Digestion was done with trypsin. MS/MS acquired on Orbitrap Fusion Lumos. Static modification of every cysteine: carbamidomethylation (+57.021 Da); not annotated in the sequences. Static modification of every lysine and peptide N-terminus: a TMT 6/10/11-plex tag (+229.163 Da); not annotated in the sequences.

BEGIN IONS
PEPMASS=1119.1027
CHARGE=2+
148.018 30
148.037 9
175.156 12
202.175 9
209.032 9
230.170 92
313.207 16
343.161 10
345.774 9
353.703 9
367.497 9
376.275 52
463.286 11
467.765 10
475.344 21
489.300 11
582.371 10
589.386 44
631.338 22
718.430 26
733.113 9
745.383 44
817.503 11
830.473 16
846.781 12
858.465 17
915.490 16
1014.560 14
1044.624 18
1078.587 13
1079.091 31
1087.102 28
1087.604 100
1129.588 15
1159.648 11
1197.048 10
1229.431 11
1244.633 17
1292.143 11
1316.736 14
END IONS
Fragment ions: 376.275 y1 +K, 475.344 y2 +V, 589.386 y3 +N, 718.430 y4 +E, 817.503 y5 +V, 1044.624 y7 +NL, 1159.648 y8 +D, 631.338 b4-CH4SO, 745.383 b5-CH4SO, 858.465 b6-CH4SO, 915.490 b7-CH4SO, 1014.560 b8-CH4SO, 1129.588 b9-CH4SO, 1087.102 precursor-CH4SO²⁺, 343.161 int. DNL, 230.170 tag ion
Leading candidate: M[Oxidation]GFNNLGVDNLVENVK
Chance of being right: 90%
Error: -0.8 ppm
Backbone bonds with an ion: 7 of 15
Observed mass: 2236.191 Da